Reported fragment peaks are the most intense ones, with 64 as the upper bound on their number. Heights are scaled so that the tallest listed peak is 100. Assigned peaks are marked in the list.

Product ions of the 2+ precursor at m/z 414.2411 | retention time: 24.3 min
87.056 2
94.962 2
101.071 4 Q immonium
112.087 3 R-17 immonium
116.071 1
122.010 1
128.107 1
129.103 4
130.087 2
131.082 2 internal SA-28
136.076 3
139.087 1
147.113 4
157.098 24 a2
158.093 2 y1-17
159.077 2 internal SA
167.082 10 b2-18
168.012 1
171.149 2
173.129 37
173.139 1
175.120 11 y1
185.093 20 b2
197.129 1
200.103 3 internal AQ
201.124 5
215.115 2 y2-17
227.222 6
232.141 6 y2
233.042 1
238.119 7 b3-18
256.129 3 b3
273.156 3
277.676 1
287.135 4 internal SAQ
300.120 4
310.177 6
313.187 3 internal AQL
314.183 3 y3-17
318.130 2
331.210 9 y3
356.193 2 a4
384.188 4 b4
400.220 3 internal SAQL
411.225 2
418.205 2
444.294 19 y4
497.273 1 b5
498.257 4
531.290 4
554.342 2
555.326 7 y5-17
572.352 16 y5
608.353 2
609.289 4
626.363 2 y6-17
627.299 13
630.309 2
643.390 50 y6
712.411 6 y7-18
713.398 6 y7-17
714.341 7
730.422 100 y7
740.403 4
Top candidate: PSAQLVGR - 0.99
Molecular formula: C35H62N12O11
Monoisotopic mass: 826.4661 Da
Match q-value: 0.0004
Protein: Ras GTPase-activating protein-binding protein 1 isoform X1 (g3bp1, A0A8M2BKD5)
Observed mass: 826.468 Da
Stretches of unproven order: none

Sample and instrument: The origin of the sample is Danio rerio. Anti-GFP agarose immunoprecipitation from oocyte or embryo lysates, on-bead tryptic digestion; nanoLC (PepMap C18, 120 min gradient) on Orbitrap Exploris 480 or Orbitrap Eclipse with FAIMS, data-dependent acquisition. Digestion of the proteins employed trypsin. Note that fragmentation was by HCD.